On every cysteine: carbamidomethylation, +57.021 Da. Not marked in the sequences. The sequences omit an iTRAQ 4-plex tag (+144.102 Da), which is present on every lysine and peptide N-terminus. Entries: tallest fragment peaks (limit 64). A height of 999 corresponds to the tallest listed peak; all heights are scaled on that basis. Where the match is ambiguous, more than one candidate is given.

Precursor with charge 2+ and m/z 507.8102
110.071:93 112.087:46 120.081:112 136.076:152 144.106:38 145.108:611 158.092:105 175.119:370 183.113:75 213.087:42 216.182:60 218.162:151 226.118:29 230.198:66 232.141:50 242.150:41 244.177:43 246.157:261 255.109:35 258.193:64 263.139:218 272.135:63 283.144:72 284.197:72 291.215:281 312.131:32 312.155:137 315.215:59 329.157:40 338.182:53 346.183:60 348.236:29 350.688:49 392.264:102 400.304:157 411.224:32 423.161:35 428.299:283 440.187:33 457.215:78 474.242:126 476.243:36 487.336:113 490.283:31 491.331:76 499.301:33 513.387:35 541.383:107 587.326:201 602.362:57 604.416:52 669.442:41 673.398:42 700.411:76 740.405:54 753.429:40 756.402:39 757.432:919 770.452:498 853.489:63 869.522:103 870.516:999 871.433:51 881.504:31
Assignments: 175.119 = y1 +R, 346.183 = y3 +GN, 474.242 = y4 +Q, 587.326 = y5 +I, 700.411 = y6 +L, 757.432 = y7 +G, 258.193 = b1 +I, 315.215 = b2 +G, 428.299 = b3 +L, 541.383 = b4 +I, 669.442 = b5 +Q, 158.092 = y1-NH3, 272.135 = y2-NH3, 329.157 = y3-NH3, 457.215 = y4-NH3, 740.405 = y7-NH3, 230.198 = a1, 400.304 = a3, 513.387 = a4, 499.301 = precursor-NH3++, 284.197 = int GLI, 112.087 = R-NH3 immonium, 145.108 = tag ion
Best match: IGLIQGNR (99%)
PTMs: only the fixed ones | Elemental formula: C41[13C]3H79N14[15N]O12 | Theoretical neutral mass: 1013.6104 Da | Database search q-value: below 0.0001 | Protein: ATP-dependent 6-phosphofructokinase, muscle type (Pfkm, P47857) | Residues: 425-432 | Protein's organism: Mus musculus | Stretches of unproven order: G6-N7

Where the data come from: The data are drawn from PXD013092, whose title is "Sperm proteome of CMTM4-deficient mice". The sample comes from Mus musculus. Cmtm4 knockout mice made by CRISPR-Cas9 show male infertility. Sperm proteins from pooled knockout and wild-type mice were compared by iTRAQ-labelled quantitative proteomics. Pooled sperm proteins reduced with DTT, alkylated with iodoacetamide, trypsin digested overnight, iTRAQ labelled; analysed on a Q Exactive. The sample: material: sperm; itraq mix: Cmtm4 knockout and wild type. Enzymatic digestion was performed using trypsin. Recorded on Q Exactive.